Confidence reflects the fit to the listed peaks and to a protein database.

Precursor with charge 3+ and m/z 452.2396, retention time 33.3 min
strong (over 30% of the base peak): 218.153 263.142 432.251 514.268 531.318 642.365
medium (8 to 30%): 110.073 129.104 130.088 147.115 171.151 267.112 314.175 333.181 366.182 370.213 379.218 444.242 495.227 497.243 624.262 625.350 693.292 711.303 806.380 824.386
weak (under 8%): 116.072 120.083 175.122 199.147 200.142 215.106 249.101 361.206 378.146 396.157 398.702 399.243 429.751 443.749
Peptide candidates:
1. VEHEESLVVDAK	99%
Monoisotopic mass: 1353.6776 Da
Error: +14.3 ppm
Bond coverage: 8 of 11
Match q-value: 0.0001
Source protein: DNA gyrase subunit A (gyrA, A0A9Q3SYB2)
Position in protein: 808-819
Neutral mass: 1353.697 Da
Residues whose order the peaks leave open: V1-H3, E5-S6
Matched peaks: 110.073 = Imm-H, 129.104 = y1-H2O, 130.088 = y1-NH3, 147.115 = y1, 171.151 = internal-VV-CO, 199.147 = internal-VV, 200.142 = y2-H2O, 215.106 = internal-VD, 218.153 = y2, 249.101 = internal-EH-H2O, 267.112 = internal-EH, 314.175 = internal-VVD, 333.181 = y3, 366.182 = b3, 378.146 = internal-EHE-H2O, 396.157 = internal-EHE, 432.251 = y4, 495.227 = b4, 531.318 = y5, 693.292 = b6-H2O, 711.303 = b6, 806.380 = b7-H2O, 824.386 = b7

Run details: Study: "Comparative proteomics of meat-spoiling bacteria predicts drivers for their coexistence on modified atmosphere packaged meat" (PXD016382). Experimental condition: material: bacterial cells; medium: meat simulation medium; time: exponential growth phase. Digested with trypsin. Note that the data were acquired on Q Exactive HF-X with HCD fragmentation.